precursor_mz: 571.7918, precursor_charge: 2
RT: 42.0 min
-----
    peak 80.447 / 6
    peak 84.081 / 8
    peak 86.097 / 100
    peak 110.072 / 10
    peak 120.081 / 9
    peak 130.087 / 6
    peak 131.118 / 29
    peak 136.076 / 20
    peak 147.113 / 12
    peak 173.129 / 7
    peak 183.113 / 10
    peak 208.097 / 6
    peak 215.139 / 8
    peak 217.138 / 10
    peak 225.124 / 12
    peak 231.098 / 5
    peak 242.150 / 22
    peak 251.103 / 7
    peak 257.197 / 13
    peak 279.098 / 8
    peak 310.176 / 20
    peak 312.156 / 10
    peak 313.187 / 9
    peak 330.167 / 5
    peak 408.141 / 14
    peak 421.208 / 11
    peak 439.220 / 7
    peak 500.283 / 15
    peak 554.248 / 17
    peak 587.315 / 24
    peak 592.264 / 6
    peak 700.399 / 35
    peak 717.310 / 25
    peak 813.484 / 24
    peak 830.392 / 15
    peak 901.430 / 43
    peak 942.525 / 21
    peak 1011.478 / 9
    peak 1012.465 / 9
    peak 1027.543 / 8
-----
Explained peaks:
* 147.113 = y1 +K
* 310.176 = y2 +Y
* 439.220 = y3 +E
* 554.248 = y4 +D
* 717.310 = y5 +Y
* 830.392 = y6 +L
* 901.430 = y7 +A
* 242.150 = b2 +LQ
* 313.187 = b3 +A
* 130.087 = y1-NH3
* 421.208 = y3-H2O
* 1011.478 = y8-H2O
* 1012.465 = y8-NH3
* 225.124 = b2-NH3
* 251.103 = internal YD-CO
* 279.098 = internal YD
* 408.141 = internal YDE
* 84.081 = imm(K-NH3)
* 86.097 = imm(L/I)
* 136.076 = imm(Y)
Assignment: LQALYDEYK
Conf.: 99%
Close rivals: none in contention
Formula: C53H79N11O17
Calculated mass: 1141.5655 Da
Mass error: +3.1 ppm
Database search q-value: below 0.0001
Source protein: ABC transporter substrate-binding protein (FUT82_09415, A0A0B7GXI0)
Observed mass: 1141.569 Da
Probably mixed in: VTEILSPVER, charge 2, m/z 571.83; its peaks: b3 330.167, y4 500.283, y5 587.315, y6 700.399, y7 813.484, y8 942.525

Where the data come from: Conditions of this sample: organism: Treponema phagedenis; material: cell pellet. The sample was digested using trypsin. Data were collected on Q Exactive.